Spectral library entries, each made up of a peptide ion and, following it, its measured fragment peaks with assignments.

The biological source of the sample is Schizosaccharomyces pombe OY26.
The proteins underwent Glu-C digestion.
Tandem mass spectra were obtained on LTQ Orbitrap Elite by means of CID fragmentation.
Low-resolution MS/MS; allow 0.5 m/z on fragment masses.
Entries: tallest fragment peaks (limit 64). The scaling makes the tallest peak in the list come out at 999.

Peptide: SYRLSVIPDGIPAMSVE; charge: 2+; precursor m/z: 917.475
299.97 / 19 | 337.11 / 37 | 355.13 / 19 | 369.25 / 20 | 468.21 / 64 |
486.11 / 33 | 551.60 / 19 | 607.26 / 20 "b5" | 633.31 / 418 "y6" | 634.25 / 129 "y6 iso1" |
678.36 / 47 "a6" | 679.41 / 26 | 682.26 / 34 | 685.34 / 27 | 694.77 / 29 |
700.37 / 20 | 706.39 / 189 "b6" | 707.58 / 73 "b6 iso1" | 720.05 / 20 | 737.45 / 20 |
738.41 / 31 | 751.12 / 54 | 769.40 / 19 | 770.29 / 22 | 778.51 / 65 |
785.86 / 31 | 787.87 / 44 | 791.45 / 86 "a7" | 792.60 / 45 | 794.86 / 46 |
819.45 / 999 "b7" | 820.46 / 393 "b7 iso1" | 821.61 / 30 | 826.61 / 32 | 834.77 / 31 |
835.49 / 118 | 844.45 / 82 | 857.53 / 20 | 873.64 / 20 | 987.52 / 19 |
988.55 / 18 | 997.58 / 20 "y10-18" | 1015.46 / 822 "y10" | 1016.45 / 411 "y10 iso1" | 1017.59 / 51 |
1031.55 / 56 "b9" | 1032.63 / 32 "b9 iso1" | 1128.55 / 133 "y11" | 1129.54 / 85 "y11 iso1" | 1173.67 / 32 "a11" |
1174.62 / 30 | 1183.52 / 19 | 1201.64 / 636 "b11" | 1202.63 / 401 "b11 iso1" | 1203.63 / 24 |
1286.83 / 18 | 1287.83 / 21 | 1304.89 / 28 | 1305.86 / 21 | 1369.73 / 29 "b13" |
1370.78 / 25 "b13 iso1" | 1500.82 / 33 "b14" | 1501.75 / 31 "b14 iso1" | 1587.85 / 20 "b15"
Est. probability: 99%

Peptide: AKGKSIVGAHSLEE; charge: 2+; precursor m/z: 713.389
259.00 / 108 | 385.21 / 162 "b4" | 448.10 / 70 | 461.38 / 86 | 466.20 / 102 |
467.14 / 100 | 475.22 / 63 "b10^2" | 496.33 / 66 | 509.70 / 175 | 518.78 / 143 "b11^2" |
522.43 / 66 | 538.29 / 77 | 540.68 / 126 | 549.35 / 87 | 552.48 / 196 |
557.43 / 117 "a6" | 561.33 / 131 | 565.24 / 91 | 566.72 / 390 | 574.48 / 68 |
575.54 / 442 "b12^2" | 585.29 / 140 "b6 or y11^2" | 595.29 / 152 | 596.17 / 173 | 604.39 / 85 |
605.33 / 103 | 608.55 / 62 | 613.45 / 154 | 614.18 / 493 "y5" | 615.23 / 90 "y5 iso1" |
621.78 / 71 | 626.22 / 69 | 630.99 / 467 | 639.97 / 999 "b13^2" | 648.83 / 157 |
661.44 / 61 | 666.46 / 72 "b7-18" | 667.47 / 70 | 677.67 / 114 | 678.59 / 150 |
684.45 / 524 "b7" | 685.47 / 209 "b7 iso1" | 687.71 / 154 | 724.38 / 92 "b8-17" | 741.48 / 107 "b8" |
742.37 / 369 "y7" | 743.54 / 119 "y7 iso1" | 812.43 / 304 "b9" | 813.49 / 80 "b9 iso1" | 823.32 / 73 "y8-18" |
841.40 / 331 "y8" | 842.40 / 151 "y8 iso1" | 949.56 / 329 "b10" | 950.48 / 256 "b10 iso1" | 954.40 / 99 "y9" |
1023.44 / 88 | 1036.53 / 119 "b11" | 1041.48 / 286 "y10" | 1042.60 / 111 "y10 iso1" | 1079.54 / 156 |
1149.63 / 104 "b12" | 1150.66 / 84 "b12 iso1" | 1226.62 / 300 "y12" | 1227.65 / 145 "y12 iso1"
Est. probability: 99%